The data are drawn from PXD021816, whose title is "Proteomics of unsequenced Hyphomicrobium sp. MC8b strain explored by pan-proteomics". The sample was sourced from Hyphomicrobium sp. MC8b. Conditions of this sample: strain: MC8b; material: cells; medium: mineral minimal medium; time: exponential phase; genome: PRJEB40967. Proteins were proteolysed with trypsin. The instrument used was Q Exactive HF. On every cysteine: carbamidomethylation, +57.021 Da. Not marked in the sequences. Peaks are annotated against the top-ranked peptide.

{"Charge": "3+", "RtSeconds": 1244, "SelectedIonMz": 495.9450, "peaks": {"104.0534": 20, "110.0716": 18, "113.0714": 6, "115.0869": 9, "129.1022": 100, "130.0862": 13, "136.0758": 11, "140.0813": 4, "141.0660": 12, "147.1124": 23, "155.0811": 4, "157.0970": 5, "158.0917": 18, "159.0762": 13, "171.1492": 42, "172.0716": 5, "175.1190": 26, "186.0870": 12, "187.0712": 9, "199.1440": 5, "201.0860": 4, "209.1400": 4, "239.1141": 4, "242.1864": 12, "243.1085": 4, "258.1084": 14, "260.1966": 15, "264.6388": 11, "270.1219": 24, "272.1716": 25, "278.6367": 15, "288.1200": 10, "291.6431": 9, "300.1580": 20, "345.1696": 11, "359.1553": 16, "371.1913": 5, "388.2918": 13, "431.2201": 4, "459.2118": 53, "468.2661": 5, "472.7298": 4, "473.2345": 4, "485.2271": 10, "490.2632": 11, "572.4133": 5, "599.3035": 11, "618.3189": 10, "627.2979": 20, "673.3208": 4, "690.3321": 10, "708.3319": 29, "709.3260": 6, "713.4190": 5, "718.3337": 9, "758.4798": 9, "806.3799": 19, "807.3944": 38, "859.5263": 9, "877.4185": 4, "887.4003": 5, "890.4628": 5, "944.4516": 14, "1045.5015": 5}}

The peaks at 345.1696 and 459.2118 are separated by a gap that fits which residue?
Between the peaks lies a gap of 114.0422, matching asparagine (N), for which the residue mass is 114.0429.

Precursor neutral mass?
Applying (m/z − 1.00728) × 3 yields 1484.813 Da.

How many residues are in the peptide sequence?
Residue count: 14.

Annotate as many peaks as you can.
147.11 [y1]; 260.20 [y2]; 388.29 [y3]; 572.41 [y5]; 758.48 [y7]; 859.53 [y8]; 345.17 [b3]; 459.21 [b4]; 278.64 [b5 2+]; 627.30 [b6]; 129.10 [y1-H2O]; 130.09 [y1-NH3]; 242.19 [y2-H2O]; 270.12 [b5-NH3 2+]; 431.22 [a4]; 599.30 [a6]; 490.26 [precursor-NH3 3+]; 258.11 [GEA internal]; 288.12 [TGE internal]; 359.16 [ATGE internal]; 371.19 [GEAI internal]; 104.05 [M immonium]

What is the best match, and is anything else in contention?
MGRNPATGEAIKIK
Conf.: 0.99

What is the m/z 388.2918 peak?
The signal at m/z 388.2918 corresponds to y3, namely the last 3 residues (KIK), charge 1+.

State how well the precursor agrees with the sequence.
The calculated m/z comes out at 495.9451, for an error of -0.1 ppm.

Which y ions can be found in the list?
y1, y2, y3, y5, y7 and y8.